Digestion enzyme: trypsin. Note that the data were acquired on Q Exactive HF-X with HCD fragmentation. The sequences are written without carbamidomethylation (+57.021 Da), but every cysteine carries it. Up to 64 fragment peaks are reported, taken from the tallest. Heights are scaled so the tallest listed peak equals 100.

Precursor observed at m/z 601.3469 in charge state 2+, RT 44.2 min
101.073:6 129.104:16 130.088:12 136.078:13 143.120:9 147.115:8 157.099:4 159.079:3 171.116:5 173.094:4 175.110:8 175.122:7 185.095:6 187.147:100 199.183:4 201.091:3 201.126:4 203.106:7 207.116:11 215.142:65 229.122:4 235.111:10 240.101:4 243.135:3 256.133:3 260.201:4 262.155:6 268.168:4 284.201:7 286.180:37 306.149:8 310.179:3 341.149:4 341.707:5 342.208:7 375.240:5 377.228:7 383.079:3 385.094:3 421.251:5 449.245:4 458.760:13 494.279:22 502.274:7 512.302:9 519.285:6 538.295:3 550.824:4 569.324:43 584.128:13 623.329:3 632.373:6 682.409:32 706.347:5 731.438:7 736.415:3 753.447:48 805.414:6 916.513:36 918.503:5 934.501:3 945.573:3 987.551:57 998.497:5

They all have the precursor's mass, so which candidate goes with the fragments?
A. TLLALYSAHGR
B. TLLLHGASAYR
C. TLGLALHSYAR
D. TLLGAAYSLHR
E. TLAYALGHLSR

Candidate E, TLAYALGHLSR. Per candidate, the matched b and y ions number 5 for A, 5 for B, 5 for C, 6 for D and 17 for E.

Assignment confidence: 0.99
Annotated peaks:
187.147 a2
215.142 b2
987.551 y9
753.447 y7
569.324 y5
286.180 b3
916.513 y8
682.409 y6
494.279 y9++
136.078 imm(Y)
458.760 y8++
207.116 internal-AY-CO
235.111 internal-AY
512.302 y4
143.120 internal-LG-CO
306.149 internal-AYA
377.228 y7++
502.274 b5-H2O
175.122 y1
262.155 y2
171.116 internal-LG
375.240 y3
341.707 y6++
421.251 a4
201.126 internal-LS
449.245 b4
550.824 y10++
268.168 b3-H2O
736.415 y7-NH3